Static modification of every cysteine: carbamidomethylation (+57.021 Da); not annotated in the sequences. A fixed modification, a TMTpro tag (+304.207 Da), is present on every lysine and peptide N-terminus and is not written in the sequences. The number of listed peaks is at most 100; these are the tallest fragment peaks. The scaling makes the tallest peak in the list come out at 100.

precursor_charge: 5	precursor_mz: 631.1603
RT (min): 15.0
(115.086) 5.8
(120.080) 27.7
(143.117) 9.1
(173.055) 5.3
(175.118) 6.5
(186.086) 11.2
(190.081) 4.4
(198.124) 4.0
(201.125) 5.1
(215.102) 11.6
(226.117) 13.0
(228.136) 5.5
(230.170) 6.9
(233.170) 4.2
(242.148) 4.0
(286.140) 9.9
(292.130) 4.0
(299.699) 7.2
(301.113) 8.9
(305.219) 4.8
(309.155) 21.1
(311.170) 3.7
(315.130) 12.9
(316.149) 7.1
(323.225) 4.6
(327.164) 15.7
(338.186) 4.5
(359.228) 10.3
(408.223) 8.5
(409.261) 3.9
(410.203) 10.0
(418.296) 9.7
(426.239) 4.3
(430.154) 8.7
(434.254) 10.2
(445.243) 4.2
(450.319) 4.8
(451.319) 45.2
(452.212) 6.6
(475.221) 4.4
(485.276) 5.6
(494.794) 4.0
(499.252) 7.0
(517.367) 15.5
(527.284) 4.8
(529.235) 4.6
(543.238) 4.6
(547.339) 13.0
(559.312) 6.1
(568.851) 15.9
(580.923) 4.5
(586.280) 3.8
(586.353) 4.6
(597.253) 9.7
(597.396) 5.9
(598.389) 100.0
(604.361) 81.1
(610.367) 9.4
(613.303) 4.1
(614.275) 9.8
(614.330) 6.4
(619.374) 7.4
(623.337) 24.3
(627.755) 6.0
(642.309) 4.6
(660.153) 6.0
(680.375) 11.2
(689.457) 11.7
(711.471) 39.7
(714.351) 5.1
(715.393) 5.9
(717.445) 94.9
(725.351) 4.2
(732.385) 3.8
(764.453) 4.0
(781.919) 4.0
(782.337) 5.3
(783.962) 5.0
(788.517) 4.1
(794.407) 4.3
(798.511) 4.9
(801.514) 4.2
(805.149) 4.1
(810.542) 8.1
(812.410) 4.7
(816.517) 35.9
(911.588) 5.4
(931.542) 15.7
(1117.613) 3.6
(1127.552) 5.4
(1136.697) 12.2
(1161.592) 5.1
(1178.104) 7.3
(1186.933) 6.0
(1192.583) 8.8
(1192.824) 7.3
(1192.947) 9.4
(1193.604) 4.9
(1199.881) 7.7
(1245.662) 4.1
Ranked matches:
- ELGLVDGQELAVADVTTPQTVLFK | firm
Theoretical neutral mass: 3150.7673 Da; Mass error: -0.7 ppm; Observed mass: 3150.765 Da
Assignments:
| m/z | ion |
|---|---|
| 120.08 | imm(F) |
| 173.06 | internal DG |
| 186.09 | internal GQ |
| 198.12 | internal PQ-CO |
| 215.10 | internal VD |
| 226.12 | internal PQ |
| 242.15 | internal AVA |
| 286.14 | internal VAD |
| 299.70 | y2++ |
| 301.11 | internal DGQ |
| 309.16 | internal TPQ-H2O |
| 315.13 | internal GQE |
| 316.15 | internal DVT |
| 327.16 | internal TPQ |
| 430.15 | internal DGQE |
| 434.25 | b1 |
| 451.32 | y1 |
| 547.34 | b2 |
| 568.85 | y7++ |
| 586.35 | b3-H2O |
| 598.39 | y2 |
| 604.36 | b3 |
| 610.37 | y8-H2O++ |
| 619.37 | y8++ |
| 627.76 | parent-NH3^5 |
| 711.47 | y3 |
| 717.45 | b4 |
| 788.52 | a5 |
| 798.51 | b5-H2O |
| 810.54 | y4 |
| 816.52 | b5 |
| 911.59 | y5 |
| 931.54 | b6 |
| 1136.70 | y7 |
| 1245.66 | b9 |

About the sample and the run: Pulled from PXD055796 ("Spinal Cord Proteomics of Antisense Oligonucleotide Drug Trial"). The biological material was derived from Homo sapiens. Experimental condition: run type: fraction series; material: spinal cord tissue; extract: high-pH reversed-phase peptide fraction; fraction: 86. The digest was prepared with trypsin. Instrument: Orbitrap Astral; fragmentation: HCD.